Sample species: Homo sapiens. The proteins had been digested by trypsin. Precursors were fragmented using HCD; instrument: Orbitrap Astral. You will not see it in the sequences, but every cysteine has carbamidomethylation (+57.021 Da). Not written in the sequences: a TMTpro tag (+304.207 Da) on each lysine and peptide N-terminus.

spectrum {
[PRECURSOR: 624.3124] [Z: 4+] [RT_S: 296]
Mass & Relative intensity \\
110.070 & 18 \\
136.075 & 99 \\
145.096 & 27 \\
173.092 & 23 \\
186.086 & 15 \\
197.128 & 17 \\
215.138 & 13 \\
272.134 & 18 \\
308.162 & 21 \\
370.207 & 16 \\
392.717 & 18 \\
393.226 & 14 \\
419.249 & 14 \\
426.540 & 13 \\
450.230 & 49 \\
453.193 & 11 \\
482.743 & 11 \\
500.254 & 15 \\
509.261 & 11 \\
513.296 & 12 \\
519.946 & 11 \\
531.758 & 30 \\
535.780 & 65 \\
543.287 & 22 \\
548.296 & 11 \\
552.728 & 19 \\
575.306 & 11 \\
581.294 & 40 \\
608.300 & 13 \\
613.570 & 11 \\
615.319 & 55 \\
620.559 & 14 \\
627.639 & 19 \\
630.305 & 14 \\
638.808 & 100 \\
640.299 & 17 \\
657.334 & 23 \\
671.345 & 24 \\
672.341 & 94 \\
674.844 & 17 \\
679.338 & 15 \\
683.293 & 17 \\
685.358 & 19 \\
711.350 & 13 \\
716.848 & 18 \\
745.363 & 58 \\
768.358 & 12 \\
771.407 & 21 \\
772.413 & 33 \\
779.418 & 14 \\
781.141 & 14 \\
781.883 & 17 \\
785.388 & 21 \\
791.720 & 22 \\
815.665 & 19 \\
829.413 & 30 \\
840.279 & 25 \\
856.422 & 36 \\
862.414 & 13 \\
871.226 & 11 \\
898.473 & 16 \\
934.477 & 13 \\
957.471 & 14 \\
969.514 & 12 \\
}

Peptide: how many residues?
Peptide length = 20 residues.

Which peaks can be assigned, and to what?
615.32,y(5)
308.16,y(5)++
672.34,y(6)
771.41,y(7)
934.48,y(8)
419.25,b(1)
548.30,b(2)
685.36,b(3)
392.72,b(4)++
450.23,b(5)++
531.76,b(6)++
581.29,b(7)++
638.81,b(8)++
716.85,b(10)++
745.36,b(11)++
862.41,b(13)++
272.13,y(2)-NH3
500.25,y(4)-H2O
679.34,b(9)-H2O++
186.09,int GGA
110.07,immonium H
136.08,immonium Y

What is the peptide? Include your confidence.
{"NEHVDYVDVGGAYVGPTQNR": 0.99}

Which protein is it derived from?
Amine oxidase [flavin-containing] A (MAOA, P21397), residues 57 to 76.

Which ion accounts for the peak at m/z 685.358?
Peak m/z 685.358 -> b(3): the first 3 residues (NEH), charge 1+.

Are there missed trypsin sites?
No site was missed.